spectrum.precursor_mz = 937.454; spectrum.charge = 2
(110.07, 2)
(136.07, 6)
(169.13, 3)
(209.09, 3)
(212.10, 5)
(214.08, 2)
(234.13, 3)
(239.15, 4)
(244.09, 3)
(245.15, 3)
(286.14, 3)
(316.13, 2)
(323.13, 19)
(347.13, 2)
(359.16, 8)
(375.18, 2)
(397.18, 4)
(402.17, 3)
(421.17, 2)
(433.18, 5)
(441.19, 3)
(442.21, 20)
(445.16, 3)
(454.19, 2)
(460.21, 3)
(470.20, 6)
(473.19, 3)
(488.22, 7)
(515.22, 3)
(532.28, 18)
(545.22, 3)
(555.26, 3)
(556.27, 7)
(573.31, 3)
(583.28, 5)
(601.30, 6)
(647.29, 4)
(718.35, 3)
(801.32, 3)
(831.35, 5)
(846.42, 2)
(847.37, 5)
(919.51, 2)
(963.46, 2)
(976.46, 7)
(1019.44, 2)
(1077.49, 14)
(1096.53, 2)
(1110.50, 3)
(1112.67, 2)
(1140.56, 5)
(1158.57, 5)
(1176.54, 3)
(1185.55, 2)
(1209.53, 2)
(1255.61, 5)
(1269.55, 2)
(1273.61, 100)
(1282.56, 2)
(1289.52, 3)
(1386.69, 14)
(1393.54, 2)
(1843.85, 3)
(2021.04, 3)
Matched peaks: 532.28 y4; 647.29 y5; 718.35 y6; 847.37 y7; 976.46 y8; 1077.49 y9; 1176.54 y10; 1273.61 y11; 1386.69 y12; 488.22 b4; 601.30 b5; 402.17 y3-NH3; 1158.57 y10-H2O; 1255.61 y11-H2O; 209.09 b2-H2O; 323.13 b3-H2O; 470.20 b4-H2O; 583.28 b5-H2O; 573.31 a5; 212.10 int. PN; 445.16 int. EEAD; 556.27 int. PVTEE
Shortlist: {"EPNFLPVTEEADIRED": "99%"}
Intensity explained: 63%; Backbone bonds with an ion: 9 of 15; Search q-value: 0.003; Source protein: Integral membrane protein 2A (ITM2A, O43736); Position in protein: 105-120; Order not shown by the fragments: E1-F4, I13-D16

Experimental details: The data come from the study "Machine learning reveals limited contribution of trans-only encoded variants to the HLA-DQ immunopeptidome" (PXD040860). Source organism: Homo sapiens. Sample details: run type: fraction series; strain: IHW09023; material: HLA-homozygous B lymphoblastoid cells; medium: RPMI with 15% fetal bovine serum and sodium pyruvate; extract: HLA-DQ-bound peptides (SPVL3 antibody affinity eluate); fraction: RP-HPLC fraction 22. Data were acquired on peptides that had not been treated with a protease. Source instrument: TripleTOF 5600.